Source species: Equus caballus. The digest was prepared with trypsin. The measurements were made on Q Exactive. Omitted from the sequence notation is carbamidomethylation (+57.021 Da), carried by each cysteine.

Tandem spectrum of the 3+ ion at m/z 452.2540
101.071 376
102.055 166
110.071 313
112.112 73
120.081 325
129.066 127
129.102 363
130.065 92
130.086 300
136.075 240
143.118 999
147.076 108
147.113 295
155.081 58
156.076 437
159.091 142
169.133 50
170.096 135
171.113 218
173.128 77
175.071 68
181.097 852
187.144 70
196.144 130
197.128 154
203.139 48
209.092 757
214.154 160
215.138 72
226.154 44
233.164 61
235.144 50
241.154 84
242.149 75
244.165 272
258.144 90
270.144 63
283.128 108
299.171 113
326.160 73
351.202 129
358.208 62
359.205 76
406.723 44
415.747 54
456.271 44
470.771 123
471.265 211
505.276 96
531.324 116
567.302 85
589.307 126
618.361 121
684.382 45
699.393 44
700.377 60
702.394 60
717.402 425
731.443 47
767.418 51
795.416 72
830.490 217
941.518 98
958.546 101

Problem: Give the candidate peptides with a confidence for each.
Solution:
1) EPGLQIWRVEK - 0.99

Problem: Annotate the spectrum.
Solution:
101.07,imm(Q)
102.06,a1
129.10,y1-H2O
130.09,y1-NH3
147.11,y1
159.09,imm(W)
209.09,b2-H2O
258.14,y2-H2O
299.17,internal-GLQ
359.21,y5++
415.75,y6++
456.27,internal-IWR
470.77,y7-H2O++
471.27,y7-NH3++
531.32,y4
699.39,y5-H2O
700.38,y5-NH3
717.40,y5
830.49,y6
941.52,y7-NH3
958.55,y7

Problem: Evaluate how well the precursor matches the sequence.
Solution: The m/z should be 452.2541 in theory, so the error is -0.2 ppm.

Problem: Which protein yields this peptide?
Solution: Gelsolin (GSN, Q28372), residues 14 to 24 (not unique: other genes encoding it, 1).